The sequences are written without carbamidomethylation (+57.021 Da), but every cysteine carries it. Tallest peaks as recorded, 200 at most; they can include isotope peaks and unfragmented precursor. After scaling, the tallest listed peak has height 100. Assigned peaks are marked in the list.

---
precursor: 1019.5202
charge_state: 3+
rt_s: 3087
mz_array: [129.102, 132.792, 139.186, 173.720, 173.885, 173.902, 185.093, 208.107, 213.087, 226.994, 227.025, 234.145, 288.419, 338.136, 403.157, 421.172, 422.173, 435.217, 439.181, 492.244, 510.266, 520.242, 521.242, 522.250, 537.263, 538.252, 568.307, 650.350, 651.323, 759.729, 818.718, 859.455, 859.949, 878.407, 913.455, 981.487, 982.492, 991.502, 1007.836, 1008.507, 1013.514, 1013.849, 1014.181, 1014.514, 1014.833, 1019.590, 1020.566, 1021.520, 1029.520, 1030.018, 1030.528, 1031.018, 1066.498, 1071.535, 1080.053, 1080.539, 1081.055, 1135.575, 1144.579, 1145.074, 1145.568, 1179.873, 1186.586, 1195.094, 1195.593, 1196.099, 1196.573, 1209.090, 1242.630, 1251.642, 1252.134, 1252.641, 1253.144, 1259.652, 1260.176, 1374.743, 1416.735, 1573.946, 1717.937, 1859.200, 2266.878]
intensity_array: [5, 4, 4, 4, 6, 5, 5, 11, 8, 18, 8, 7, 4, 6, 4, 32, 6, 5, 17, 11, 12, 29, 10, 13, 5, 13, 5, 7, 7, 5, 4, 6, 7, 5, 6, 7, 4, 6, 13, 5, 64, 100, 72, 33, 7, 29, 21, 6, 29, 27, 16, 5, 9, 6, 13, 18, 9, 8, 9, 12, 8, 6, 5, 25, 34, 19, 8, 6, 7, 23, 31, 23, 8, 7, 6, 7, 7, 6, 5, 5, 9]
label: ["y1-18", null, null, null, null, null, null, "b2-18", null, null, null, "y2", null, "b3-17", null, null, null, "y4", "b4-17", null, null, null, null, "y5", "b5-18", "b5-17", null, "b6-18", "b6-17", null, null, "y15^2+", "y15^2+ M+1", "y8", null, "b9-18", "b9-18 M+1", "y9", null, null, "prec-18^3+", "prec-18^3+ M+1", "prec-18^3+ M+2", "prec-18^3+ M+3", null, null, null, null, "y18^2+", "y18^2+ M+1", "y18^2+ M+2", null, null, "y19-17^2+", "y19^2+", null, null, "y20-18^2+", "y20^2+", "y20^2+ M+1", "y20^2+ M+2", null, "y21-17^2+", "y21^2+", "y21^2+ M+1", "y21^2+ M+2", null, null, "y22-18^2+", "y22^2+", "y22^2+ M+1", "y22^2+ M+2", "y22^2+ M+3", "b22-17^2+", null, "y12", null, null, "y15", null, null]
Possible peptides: {"QPETVLTETPQDTIELNRLNLESSNSK": "very likely, 90%"}
Elemental formula: C128H214N36O50 | Precursor error: +2.6 ppm | Bond coverage: 12 of 26 | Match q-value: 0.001 | Source protein: Cell division cycle protein 27 homolog (CDC27, P30260) | Residues: 197-223 | Species: Homo sapiens | Precursor neutral mass: 3055.539 Da

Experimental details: The sample is from Homo sapiens. The proteins had been digested by trypsin. Spectra were recorded on Orbitrap Exploris 480 using HCD fragmentation.